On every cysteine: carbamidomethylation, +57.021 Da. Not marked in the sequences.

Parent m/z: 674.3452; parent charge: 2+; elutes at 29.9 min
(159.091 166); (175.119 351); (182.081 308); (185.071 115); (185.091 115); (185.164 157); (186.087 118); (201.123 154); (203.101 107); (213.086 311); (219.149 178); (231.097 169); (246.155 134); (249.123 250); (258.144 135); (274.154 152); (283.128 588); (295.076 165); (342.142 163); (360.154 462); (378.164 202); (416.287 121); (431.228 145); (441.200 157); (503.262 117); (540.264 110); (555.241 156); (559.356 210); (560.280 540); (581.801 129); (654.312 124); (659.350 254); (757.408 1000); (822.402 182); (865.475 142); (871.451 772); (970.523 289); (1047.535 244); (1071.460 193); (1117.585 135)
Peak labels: 416.287: y4, 757.408: y7, 871.451: y8, 970.523: y9, 1117.585: y10, 231.097: b2, 378.164: b3, 201.123: y2-NH3, 213.086: b2-H2O, 360.154: b3-H2O, 203.101: a2, 441.200: int PEDV, 540.264: int PEDVV
Putative IDs: {"ETFVNPEDVVAK": "90%"}
PTMs: none
Elemental formula: C60H94N14O21
Precursor mass error: +3.0 ppm
Matched intensity: 42%
Backbone bonds with an ion: 5 of 11
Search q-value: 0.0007
Measured neutral mass: 1346.676 Da

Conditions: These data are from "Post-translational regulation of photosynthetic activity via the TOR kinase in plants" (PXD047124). This sample is of Nicotiana benthamiana origin. Sample details: material: leaf; treatment: biotin labelling; time: 30 min; extract: streptavidin enrichment of biotinylated proteins. Cleavage enzyme: trypsin. How were the spectra acquired? On Q Exactive, using HCD.